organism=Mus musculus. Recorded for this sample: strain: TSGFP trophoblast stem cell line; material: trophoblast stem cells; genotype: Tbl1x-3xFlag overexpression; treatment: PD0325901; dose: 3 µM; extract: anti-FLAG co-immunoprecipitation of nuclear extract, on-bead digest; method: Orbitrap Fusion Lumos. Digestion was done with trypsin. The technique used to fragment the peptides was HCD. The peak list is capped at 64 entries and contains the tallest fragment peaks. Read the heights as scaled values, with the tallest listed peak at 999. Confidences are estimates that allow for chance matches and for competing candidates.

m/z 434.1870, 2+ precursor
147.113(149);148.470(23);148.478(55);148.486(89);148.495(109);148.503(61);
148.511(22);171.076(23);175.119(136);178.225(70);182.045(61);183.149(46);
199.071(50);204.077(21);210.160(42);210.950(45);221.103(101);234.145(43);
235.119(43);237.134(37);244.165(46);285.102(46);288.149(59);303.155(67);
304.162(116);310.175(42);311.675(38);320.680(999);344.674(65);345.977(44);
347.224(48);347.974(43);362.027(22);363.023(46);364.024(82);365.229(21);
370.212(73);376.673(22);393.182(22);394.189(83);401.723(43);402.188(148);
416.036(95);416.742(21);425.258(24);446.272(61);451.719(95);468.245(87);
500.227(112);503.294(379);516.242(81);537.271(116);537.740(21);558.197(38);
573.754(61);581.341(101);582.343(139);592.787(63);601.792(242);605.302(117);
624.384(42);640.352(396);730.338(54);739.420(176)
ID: DM[Oxidation]HSAYK
Assignment confidence: fairly confident
Formula: C36H54N10O13S
Monoisotopic mass: 866.3593 Da
Explained intensity: 13%
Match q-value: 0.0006
Protein's organism: Mus musculus
Neutral mass: 866.359 Da
Residues whose order the peaks leave open: S4-A5
Fragment assignments:
* 147.113 = y1
* 199.071 = b2-CH4SO
* 303.155 = y5(2+)
* 310.175 = y2
* 344.674 = y6-CH4SO(2+)
* 376.673 = y6(2+)
* 402.188 = p-CH4SO(2+)
* 468.245 = y4
* 558.197 = b5
* 605.302 = y5